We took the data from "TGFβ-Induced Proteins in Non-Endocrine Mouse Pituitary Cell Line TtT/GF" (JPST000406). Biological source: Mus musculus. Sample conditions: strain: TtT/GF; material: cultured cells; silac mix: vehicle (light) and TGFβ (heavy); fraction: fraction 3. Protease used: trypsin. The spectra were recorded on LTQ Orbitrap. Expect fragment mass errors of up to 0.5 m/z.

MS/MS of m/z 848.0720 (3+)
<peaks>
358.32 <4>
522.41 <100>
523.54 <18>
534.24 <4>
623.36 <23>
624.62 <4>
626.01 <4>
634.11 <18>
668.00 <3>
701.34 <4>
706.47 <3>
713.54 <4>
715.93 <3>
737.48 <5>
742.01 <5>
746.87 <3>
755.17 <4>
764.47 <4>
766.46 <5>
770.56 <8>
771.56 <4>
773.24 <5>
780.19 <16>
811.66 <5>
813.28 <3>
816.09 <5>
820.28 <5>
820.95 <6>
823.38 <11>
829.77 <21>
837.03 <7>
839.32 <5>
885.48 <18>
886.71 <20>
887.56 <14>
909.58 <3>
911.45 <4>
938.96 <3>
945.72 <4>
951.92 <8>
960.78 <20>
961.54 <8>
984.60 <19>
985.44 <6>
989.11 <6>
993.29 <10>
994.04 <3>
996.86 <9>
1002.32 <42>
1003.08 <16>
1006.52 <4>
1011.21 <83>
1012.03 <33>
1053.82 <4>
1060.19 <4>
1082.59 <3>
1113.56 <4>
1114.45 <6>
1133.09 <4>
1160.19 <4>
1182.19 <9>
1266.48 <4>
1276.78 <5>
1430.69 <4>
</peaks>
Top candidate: ITYHPDGPEGQAYEVDFTPPFR(+6) (probable, 90%)
Mass error: +1.3 ppm
Intensity explained: 56%
Protein match: Lysine--tRNA ligase (Kars1, Q99MN1)
Location: 369-390
Precursor neutral mass: 2541.194 Da
Order taken from the database: I1-A12, P19-R22
Marked peaks: y4 522.41, y5 623.36, y6 770.56, y7 885.48, y8 984.60, y9 1113.56, y10 1276.78, b12(2+) 634.11, b14(2+) 780.19, b15(2+) 829.77, b16(2+) 886.71, b17(2+) 960.78, b18(2+) 1011.21, b7-18 766.46, b17-18(2+) or b17-17(2+) 951.92, y4+i 523.54, y6+i 771.56, y8+i 985.44